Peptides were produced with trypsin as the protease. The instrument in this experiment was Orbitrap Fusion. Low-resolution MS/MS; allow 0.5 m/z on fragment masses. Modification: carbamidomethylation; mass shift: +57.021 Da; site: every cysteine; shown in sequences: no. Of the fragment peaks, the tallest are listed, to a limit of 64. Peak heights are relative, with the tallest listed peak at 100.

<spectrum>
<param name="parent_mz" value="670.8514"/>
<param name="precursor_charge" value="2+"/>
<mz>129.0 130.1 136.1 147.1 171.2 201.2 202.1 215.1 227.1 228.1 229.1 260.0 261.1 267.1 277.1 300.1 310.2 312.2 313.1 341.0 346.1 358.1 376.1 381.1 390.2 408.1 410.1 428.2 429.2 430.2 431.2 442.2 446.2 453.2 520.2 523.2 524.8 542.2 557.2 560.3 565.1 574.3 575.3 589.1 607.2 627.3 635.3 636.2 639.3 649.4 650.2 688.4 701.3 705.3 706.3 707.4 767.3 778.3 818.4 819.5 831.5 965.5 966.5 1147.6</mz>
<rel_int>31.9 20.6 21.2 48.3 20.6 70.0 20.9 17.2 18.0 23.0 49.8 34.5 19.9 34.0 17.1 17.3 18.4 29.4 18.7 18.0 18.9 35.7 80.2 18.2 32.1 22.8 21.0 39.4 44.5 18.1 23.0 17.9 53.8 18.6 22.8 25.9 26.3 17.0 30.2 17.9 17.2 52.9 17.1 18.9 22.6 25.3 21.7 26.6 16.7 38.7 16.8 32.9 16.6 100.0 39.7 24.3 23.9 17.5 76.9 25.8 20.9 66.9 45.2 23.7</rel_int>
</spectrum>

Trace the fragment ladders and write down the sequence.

The neutral mass calculated from the precursor m/z 670.8514 and charge 2+ is 1339.688 Da.

y series (read from the C-terminus; start 19.018, water plus a proton):
y1 147.1: +128.1 = K/Q
y2 260.0: +112.9 = L/I
y 446.2: +186.2 = a gap, perhaps W, or A + D, or E + G, or S + V
y 574.3: +128.1 = K/Q
y 705.3: +131.0 = M
y 818.4: +113.1 = L/I
y 965.5: +147.1 = F
Interval from the last y ion to the full peptide (MH+): 375.2 = an open gap

b ladder, read from the N-terminal end, beginning with a proton (1.007):
b2 229.1: +228.1 = a gap, perhaps D + L/I, or E + V, or M + P, or N + N
b3 376.1: +147.0 = maybe F, or M(+15.99)
b4 523.2: +147.1 = F
b5 636.2: +113.0 = L/I
b6 767.3: +131.1 = M

So far the sequence reads [228.1][147.0]FLM(K/Q)[186.2]L(K/Q), with masses in place of the unread parts. Mass does not tell L from I, so L stands for either.

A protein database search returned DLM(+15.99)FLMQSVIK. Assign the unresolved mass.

Gap 228.1 -> DL (228.111)
Gap 147.0 -> M(+15.99) (147.035)
Gap 186.2 -> SV (186.100)
Calculated mass 1339.688 Da; observed 1339.688 Da.

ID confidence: 99%
Peak labels:
147.1  y1+
260.0  y2+
446.2  y4+
574.3  y5+
705.3  y6+
818.4  y7+
965.5  y8+
229.1  b2+
376.1  b3+
523.2  b4+
636.2  b5+
767.3  b6+
129.0  y1-H2O+
429.2  y4-NH3+
358.1  b3-H2O+
201.2  a2+
430.2  y4-NH3+ isotope
575.3  y5+ isotope
706.3  y6+ isotope
819.5  y7+ isotope
966.5  y8+ isotope